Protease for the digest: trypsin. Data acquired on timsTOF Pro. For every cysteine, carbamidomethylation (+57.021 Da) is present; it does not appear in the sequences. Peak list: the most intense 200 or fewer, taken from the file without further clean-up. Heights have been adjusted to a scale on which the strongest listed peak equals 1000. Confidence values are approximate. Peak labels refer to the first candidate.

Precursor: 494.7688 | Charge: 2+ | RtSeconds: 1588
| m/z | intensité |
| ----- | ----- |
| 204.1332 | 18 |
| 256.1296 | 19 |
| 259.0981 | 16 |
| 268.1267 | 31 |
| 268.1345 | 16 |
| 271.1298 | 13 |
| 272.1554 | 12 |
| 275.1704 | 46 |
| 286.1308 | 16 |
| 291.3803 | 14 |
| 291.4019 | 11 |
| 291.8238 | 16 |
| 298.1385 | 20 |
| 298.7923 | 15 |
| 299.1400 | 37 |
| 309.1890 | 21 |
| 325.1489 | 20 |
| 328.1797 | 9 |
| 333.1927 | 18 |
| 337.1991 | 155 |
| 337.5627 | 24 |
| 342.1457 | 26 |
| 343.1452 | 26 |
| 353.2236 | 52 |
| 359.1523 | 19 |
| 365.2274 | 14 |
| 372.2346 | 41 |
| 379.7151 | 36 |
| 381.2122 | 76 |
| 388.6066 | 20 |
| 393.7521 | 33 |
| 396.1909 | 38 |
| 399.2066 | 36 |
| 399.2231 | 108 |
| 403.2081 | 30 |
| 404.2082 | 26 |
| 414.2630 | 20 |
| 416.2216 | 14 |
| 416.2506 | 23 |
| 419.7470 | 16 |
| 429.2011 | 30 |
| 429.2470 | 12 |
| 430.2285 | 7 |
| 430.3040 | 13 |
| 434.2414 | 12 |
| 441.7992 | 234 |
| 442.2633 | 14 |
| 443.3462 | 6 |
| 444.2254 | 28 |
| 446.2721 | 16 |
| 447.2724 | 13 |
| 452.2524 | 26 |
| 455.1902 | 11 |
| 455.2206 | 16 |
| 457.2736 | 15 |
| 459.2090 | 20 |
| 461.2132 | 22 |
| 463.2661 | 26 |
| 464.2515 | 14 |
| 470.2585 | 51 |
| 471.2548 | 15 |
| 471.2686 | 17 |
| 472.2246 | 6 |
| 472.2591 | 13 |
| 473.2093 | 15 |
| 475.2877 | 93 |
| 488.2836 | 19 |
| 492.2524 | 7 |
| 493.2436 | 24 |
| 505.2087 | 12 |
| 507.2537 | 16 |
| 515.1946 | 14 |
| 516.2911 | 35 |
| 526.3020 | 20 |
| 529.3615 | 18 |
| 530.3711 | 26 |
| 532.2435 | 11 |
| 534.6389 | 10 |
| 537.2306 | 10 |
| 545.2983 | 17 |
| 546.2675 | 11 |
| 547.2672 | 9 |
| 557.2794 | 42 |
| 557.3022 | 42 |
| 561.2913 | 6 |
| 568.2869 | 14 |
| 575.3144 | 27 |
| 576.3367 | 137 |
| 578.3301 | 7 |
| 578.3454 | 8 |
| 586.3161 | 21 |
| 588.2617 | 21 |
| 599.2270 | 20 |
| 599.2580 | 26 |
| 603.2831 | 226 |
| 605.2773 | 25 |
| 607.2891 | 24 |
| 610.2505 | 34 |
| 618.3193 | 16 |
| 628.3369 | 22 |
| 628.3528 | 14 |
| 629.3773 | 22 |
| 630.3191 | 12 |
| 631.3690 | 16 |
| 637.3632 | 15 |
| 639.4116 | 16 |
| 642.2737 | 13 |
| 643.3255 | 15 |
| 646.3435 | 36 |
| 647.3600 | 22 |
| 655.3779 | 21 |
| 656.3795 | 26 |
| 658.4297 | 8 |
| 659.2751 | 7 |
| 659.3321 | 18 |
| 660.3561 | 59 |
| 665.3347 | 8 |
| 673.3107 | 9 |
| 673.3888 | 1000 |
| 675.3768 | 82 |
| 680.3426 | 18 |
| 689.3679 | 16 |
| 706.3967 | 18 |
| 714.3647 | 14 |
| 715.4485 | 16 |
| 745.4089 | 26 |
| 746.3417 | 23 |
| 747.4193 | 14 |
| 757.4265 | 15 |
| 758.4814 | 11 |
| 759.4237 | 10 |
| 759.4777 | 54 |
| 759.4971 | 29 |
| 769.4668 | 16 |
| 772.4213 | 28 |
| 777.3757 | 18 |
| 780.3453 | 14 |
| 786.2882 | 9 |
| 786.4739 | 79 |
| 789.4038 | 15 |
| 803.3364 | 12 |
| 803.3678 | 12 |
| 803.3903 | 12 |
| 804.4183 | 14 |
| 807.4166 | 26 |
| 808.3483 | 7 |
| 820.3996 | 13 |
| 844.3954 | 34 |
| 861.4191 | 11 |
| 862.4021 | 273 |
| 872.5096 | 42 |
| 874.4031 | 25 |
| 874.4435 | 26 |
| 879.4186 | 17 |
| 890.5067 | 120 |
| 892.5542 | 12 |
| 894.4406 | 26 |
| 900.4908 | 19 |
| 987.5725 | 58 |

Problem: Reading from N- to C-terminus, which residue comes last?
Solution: K, lysine.

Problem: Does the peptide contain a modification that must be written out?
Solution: No, nothing to report.

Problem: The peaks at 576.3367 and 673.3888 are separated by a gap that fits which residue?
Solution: Observed difference: 97.0521. Matching residue: proline (P). Residue mass: 97.0528.

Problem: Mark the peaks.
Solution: 204.1332 = y2+, 275.1704 = y3+, 298.1385 = b3-H2O+, 337.1991 = y7++, 399.2231 = SLPT internal, 457.2736 = y5-H2O+, 470.2585 = PTSLA internal, 475.2877 = y5+, 576.3367 = y6+, 655.3779 = y7-H2O+, 673.3888 = y7+, 714.3647 = b7+, 786.4739 = y8+

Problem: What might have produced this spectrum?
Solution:
1. DSLPTSLAGK - very high, 99%

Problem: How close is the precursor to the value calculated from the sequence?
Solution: That is an error of -0.6 ppm, since the calculated m/z is 494.7691.

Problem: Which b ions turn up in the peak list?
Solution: b7.